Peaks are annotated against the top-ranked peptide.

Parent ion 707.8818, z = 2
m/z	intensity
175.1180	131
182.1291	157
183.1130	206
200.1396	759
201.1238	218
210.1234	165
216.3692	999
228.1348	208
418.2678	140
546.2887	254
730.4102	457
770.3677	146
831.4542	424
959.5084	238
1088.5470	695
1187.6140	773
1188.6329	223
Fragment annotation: 175.1180 [y1 +R], 546.2887 [y4 +LEE], 730.4102 [y6 +AL], 831.4542 [y7 +T], 959.5084 [y8 +Q], 1088.5470 [y9 +E], 1187.6140 [y10 +V], 228.1348 [b2 +QV], 210.1234 [b2-H2O], 200.1396 [a2]
Peptide call: QVVEQTALLEER, probability 99%
Mods: none
Molecular formula: C60H103N17O22
Precursor mass error: +1.9 ppm
Matched intensity: 66%
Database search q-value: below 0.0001
Source protein: LysR family transcriptional regulator (IGS65_002195, A0AAX1K3G5)
Species: Streptococcus mutans
Neutral mass: 1413.749 Da
Residues whose order the peaks leave open: Q1-V2, A7-L8, L9-E11

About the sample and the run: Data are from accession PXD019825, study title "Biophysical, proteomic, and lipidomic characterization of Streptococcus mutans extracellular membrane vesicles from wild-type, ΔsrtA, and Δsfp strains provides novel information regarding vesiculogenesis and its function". Biological source: Streptococcus mutans serotype C. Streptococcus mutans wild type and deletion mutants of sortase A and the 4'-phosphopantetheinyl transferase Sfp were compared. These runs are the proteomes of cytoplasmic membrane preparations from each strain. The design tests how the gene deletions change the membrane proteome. Enzyme used for proteolysis: trypsin. The peptides were measured on Q Exactive HF.